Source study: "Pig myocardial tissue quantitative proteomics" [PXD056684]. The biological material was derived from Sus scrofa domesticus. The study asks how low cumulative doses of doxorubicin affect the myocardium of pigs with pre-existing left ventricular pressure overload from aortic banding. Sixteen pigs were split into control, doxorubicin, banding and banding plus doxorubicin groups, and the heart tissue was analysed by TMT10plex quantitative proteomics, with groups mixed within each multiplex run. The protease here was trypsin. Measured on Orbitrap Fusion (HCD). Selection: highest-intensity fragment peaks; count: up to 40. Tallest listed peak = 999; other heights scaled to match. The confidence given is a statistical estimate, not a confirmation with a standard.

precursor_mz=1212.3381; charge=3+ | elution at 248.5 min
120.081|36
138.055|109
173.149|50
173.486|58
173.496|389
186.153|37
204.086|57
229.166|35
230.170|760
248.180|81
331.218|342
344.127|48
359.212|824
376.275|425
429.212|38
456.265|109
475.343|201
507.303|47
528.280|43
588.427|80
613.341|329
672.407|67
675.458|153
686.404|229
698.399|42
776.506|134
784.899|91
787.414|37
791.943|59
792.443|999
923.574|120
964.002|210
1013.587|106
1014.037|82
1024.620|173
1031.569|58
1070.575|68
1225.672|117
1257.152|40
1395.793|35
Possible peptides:
- [+229.1629]-EPPSFVQK[+229.1629]PDPMDVLTGTNVTFTSIVK[+229.1629], probability 99%
PTMs: a TMT 6/10/11-plex tag on the N-terminus, a TMT 6/10/11-plex tag on K8 and a TMT 6/10/11-plex tag on K27 | Matched intensity: 73% | Backbone bonds with an ion: 14 of 26 | Neutral mass: 3633.992 Da | Order taken from the database: P3-F5, V6-K8, P9-D10, P11-D13, V14-T16, G17-V20
Explained peaks: 376.275 -> y1 +K[+229.1629], 475.343 -> y2 +V, 588.427 -> y3 +I, 675.458 -> y4 +S, 776.506 -> y5 +T, 923.574 -> y6 +F, 1024.620 -> y7 +T, 1395.793 -> y11, 698.399 -> y11++, 359.212 -> b1 +[+229.1629]-E, 456.265 -> b2 +P, 787.414 -> b5 +PSF, 686.404 -> b8++ +VQK[+229.1629], 792.443 -> b10++ +PD, 964.002 -> b13++ +PMD, 331.218 -> a1, 344.127 -> int. DPM, 429.212 -> int. PPSF, 528.280 -> int. PPSFV, 120.081 -> Imm-F, 230.170 -> whole tag